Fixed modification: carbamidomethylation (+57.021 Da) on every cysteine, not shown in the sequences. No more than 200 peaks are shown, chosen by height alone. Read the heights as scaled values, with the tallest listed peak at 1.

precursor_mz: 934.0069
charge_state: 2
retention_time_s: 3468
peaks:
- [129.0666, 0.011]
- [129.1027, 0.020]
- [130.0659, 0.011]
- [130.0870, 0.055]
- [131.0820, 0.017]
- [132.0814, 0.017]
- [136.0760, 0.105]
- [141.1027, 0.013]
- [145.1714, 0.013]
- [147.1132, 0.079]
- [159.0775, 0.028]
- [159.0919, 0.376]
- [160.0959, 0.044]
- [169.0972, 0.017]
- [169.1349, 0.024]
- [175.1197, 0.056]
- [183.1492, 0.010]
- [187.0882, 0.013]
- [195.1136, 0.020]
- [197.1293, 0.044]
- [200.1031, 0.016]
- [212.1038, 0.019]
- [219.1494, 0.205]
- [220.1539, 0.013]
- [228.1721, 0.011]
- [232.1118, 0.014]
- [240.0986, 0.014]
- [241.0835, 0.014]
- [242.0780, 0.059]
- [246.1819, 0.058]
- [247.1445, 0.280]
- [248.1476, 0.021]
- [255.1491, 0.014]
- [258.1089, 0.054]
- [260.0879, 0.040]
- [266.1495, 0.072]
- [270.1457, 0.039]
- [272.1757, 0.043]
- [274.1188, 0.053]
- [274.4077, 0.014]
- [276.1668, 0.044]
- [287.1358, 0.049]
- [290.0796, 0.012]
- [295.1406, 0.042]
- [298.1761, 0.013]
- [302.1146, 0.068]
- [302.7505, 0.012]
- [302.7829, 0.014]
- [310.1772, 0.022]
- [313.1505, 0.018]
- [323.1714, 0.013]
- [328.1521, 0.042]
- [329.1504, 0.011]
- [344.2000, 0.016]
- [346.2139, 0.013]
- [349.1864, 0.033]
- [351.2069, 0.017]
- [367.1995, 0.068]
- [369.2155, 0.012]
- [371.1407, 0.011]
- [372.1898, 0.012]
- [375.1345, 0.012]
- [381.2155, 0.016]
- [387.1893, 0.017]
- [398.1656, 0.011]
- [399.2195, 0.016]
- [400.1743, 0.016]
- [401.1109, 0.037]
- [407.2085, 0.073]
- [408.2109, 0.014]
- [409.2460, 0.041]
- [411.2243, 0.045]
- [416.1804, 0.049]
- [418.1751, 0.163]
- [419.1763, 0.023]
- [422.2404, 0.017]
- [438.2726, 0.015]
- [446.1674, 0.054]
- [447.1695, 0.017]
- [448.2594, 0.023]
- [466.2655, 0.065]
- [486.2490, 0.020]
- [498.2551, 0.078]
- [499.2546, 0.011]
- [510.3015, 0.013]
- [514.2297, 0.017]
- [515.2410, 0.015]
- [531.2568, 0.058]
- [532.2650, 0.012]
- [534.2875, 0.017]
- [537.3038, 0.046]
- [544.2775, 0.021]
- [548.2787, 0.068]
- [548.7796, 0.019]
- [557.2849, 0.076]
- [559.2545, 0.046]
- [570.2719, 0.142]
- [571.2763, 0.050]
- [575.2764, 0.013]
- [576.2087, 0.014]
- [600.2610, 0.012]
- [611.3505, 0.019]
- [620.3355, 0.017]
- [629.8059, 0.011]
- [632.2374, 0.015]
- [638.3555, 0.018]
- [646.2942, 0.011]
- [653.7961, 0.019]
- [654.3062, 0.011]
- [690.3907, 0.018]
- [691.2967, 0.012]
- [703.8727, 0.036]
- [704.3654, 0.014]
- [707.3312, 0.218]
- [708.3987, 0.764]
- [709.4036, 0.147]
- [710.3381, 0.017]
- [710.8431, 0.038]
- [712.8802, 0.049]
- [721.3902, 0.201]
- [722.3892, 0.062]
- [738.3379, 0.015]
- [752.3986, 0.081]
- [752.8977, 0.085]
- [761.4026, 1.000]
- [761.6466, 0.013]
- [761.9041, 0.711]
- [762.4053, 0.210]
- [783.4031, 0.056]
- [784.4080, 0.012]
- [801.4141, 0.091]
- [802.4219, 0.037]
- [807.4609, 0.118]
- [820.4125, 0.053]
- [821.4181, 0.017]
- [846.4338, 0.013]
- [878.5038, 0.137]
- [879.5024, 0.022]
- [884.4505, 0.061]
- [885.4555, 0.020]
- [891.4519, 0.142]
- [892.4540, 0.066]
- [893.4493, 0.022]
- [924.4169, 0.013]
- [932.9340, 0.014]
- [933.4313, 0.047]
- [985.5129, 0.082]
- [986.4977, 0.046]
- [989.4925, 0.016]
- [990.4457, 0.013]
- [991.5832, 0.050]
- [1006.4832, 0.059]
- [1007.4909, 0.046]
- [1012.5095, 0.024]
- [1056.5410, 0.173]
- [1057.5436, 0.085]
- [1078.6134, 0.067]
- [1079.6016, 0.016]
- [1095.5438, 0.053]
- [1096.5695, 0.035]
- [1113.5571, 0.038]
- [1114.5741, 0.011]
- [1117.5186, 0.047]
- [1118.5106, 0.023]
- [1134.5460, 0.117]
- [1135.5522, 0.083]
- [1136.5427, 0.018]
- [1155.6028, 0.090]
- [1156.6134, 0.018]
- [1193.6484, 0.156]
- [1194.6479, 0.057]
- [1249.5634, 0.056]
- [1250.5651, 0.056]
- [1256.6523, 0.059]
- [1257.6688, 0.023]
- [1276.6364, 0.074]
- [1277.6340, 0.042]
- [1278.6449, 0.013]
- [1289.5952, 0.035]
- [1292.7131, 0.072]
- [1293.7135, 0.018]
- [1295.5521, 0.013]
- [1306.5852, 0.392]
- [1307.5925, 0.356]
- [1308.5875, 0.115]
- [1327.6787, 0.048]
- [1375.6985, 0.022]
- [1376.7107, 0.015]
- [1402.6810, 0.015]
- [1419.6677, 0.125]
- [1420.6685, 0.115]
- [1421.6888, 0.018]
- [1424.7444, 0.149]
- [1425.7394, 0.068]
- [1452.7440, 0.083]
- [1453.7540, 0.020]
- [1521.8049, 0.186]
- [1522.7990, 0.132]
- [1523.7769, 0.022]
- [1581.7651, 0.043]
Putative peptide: VFVPPATVATYPNTYVK
Certainty: 0.99
Alternative assignments: none in contention
Elemental formula: C90H135N19O24; Theoretical neutral mass: 1865.9927 Da; Precursor mass error: +3.5 ppm; Bond coverage: 14 of 16; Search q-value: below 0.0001; Residues the ladder does not order: V1-F2, P12-N13
Fragment annotation:
mz,ion
761.4026,y14^2
761.9041,y14^2 13C
247.1445,b2
762.4053,y14^2 13C2
219.1494,a2
721.3902,y6
1521.8049,y14
1056.5410,y9
1424.7444,y13
1522.7990,y14 13C
136.0760,immonium Y
1155.6028,y10
752.8977,y14-NH3^2
1057.5436,y9 13C
985.5129,y8
752.3986,y14-H2O^2
147.1132,y1
266.1495,int. PPA
1425.7394,y13 13C
367.1995,int. PPAT
466.2655,int. PPATV
722.3892,y6 13C
884.4505,y7
1256.6523,y11
246.1819,y2
130.0870,y1-NH3
712.8802,y13^2
1327.6787,y12
537.3038,int. PPATVA
295.1406,int. PNT-H2O
409.2460,y3
270.1457,int. PAT
703.8727,y13-H2O^2
248.1476,b2 13C
129.1027,y1-H2O
885.4555,y7 13C
611.3505,b6
313.1505,int. PNT
1156.6134,y10 13C
344.2000,int. FVP
704.3654,y6-NH3
510.3015,y4
346.2139,b3
220.1539,a2 13C
369.2155,int. PATV
228.1721,y2-H2O
Further peaks fit a co-eluting peptide: GSDWLGDQDAIHYMTR [z=2] - y1 175.1197, b3 260.0879, y2 276.1668, y3 407.2085, b4 446.1674, b5 559.2545, y4 570.2719, y5 707.3312, y6 820.4125, y7 891.4519, y8 1006.4832, y9 1134.5460, y10 1249.5634, y11 1306.5852, y12 1419.6677

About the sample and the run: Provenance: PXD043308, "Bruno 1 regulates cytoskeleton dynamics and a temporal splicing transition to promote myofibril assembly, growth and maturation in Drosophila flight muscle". Sample species: Drosophila melanogaster. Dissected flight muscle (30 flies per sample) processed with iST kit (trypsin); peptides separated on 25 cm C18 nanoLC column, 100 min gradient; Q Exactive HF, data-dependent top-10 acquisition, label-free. Sample details: material: flight muscle. Proteolysis was carried out with trypsin. Instrument = Q Exactive HF; fragmentation = HCD.